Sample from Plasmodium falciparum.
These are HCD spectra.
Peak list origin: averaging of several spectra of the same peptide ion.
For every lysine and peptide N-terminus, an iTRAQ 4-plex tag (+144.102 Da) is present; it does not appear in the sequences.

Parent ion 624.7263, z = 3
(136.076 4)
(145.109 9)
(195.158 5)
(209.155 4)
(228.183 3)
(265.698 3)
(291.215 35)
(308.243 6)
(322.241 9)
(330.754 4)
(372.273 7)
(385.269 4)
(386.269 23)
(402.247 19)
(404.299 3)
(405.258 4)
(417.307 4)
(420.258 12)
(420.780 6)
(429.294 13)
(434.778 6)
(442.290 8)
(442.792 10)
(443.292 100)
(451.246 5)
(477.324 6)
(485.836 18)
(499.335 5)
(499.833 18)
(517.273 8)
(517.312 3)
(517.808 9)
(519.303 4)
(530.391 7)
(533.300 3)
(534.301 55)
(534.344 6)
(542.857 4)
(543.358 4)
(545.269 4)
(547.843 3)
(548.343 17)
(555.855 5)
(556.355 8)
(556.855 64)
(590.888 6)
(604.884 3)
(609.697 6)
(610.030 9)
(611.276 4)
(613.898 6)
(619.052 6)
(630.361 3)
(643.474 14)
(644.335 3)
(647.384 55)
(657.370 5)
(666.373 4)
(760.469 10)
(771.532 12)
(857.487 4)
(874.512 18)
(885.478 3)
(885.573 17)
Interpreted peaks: y1 +K at 291.22; y2 +E at 420.26; y3 +N at 534.30; y4 +L at 647.38; y5 +I at 760.47; y6 +N at 874.51; b1 +K at 417.31; b1++ at 209.16; b2 +L at 530.39; b2++ at 265.70; b3 +L at 643.47; b3++ at 322.24; b4 +Q at 771.53; b4++ at 386.27; b5 +N at 885.57; b5++ at 443.29; b6++ +I at 499.83; b7++ +N at 556.86; y2-H2O at 402.25; y3-NH3 at 517.27; y4-NH3 at 630.36; y6-NH3 at 857.49; b5-NH3++ at 434.78; b7-NH3++ at 548.34; b8-NH3++ at 604.88; precursor-NH3+++ at 619.05; whole tag at 145.11
First choice: KLLQNINILNEK
How sure: almost certain, 99%
Also possible: nothing close
Modified residues: only the fixed ones | Chemical formula: C76[13C]9H150N21[15N]3O22 | Monoisotopic mass: 1871.1570 Da | Share of listed intensity explained: 72% | Backbone bonds with an ion: 11 of 11